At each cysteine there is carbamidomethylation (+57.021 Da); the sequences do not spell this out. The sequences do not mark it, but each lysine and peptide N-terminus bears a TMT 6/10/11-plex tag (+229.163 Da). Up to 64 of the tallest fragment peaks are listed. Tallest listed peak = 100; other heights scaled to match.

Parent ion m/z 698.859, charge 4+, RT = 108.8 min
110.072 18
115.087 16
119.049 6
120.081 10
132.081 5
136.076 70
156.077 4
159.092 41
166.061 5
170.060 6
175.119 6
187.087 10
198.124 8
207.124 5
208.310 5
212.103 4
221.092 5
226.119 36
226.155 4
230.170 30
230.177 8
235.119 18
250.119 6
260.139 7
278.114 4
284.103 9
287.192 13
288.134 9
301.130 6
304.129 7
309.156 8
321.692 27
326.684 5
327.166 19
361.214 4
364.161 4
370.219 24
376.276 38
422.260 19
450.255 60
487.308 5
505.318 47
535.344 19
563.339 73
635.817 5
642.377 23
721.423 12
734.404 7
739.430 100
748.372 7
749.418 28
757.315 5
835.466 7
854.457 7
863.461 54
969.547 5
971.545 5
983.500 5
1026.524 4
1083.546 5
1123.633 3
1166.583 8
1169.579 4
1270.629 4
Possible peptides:
1. GYIWNYGTLPQTWEDPHEK (confident)
Molecular formula: C125[13C]8H188N28[15N]2O36; Share of listed intensity explained: 87%; Bonds covered: 16 of 18; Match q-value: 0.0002; Protein: Inorganic pyrophosphatase 2, mitochondrial (PPA2, Q9H2U2); Position in protein: 137-155; Stretches of unproven order: T8-L9, P10-Q11
Assigned peaks: 739.430 [y4], 563.339 [b3], 136.076 [immonium Y], 450.255 [b2], 863.461 [b5], 505.318 [y2], 159.092 [immonium W], 376.276 [y1], 226.119 [int(PQ)], 230.170 [intact tag], 749.418 [b4], 321.692 [y3++], 370.219 [y4++], 642.377 [y3], 535.344 [a3], 327.166 [int(PQT)], 422.260 [a2], 110.072 [immonium H], 235.119 [int(PH)], 287.192 [b1], 721.423 [y4-H2O], 288.134 [int(TW)], 309.156 [int(PQT-H2O)], 1166.583 [b8-H2O], 198.124 [int(PQ-CO)], 260.139 [int(TW-CO)], 748.372 [y10++], 854.457 [y5], 835.466 [a5], 250.119 [int(NY-CO)], 301.130 [int(WN)], 635.817 [y8++], 983.500 [y6], 207.124 [int(PH-CO)], 487.308 [y2-H2O], 221.092 [int(YG)], 1083.546 [b7], 757.315 [int(PQTWED)], 278.114 [int(NY)], 1026.524 [b6], 1270.629 [y8], 361.214 [y4-H2O++], 364.161 [int(PHE)], 1169.579 [y7]

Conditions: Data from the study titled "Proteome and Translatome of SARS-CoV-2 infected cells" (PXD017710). The sample was obtained from Homo sapiens. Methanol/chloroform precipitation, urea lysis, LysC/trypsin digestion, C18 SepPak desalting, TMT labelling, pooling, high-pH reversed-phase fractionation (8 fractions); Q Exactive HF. The sample: run type: fraction series; material: cells; fraction: 5. The protease used was trypsin. Instrument used: Q Exactive HF. Fragmentation used: HCD.